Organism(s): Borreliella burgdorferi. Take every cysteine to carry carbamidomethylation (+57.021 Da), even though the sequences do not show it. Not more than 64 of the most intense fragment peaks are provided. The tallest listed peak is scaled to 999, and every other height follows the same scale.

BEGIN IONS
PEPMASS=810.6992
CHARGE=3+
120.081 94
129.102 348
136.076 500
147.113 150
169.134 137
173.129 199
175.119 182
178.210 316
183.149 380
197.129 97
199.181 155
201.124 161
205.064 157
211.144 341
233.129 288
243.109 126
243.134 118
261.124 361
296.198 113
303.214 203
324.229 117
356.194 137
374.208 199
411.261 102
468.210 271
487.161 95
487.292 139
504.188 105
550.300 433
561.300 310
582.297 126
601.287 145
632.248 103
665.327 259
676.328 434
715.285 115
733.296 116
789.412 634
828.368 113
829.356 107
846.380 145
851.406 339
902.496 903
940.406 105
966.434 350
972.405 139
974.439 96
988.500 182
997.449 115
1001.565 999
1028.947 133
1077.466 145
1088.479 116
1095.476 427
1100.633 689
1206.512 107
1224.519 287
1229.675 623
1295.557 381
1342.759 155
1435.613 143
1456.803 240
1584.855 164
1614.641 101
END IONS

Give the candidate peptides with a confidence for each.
{"YPIISIEDGM(+15.99)AEEDW(+15.99)DGW(+15.99)KK": "near certain, 99%"}

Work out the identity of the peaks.
y1 (147.113) | y6 (851.406) | y7 (966.434) | y8 (1095.476) | y9 (1224.519) | y10 (1295.557) | y13 (1614.641) | y16(2+) (972.405) | y17(2+) (1028.947) | b2 (261.124) | b3 (374.208) | b4 (487.292) | b9 (988.500) | y1-18 (129.102) | y8-18 (1077.466) | y9-18 (1206.512) | y12-64 (1435.613) | y16-64(2+) (940.406) | b3-18 (356.194) | a2 (233.129) | int PII (324.229) | int PIIS (411.261) | imm. Y (136.076)

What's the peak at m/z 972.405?
It is y16(2+) at m/z 972.405: the last 16 residues (SIEDGMAEEDWDGWKK), charge 2+.

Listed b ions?
b2, b3, b4 and b9.

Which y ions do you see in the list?
y1, y6, y7, y8, y9, y10, y13, y16 and y17.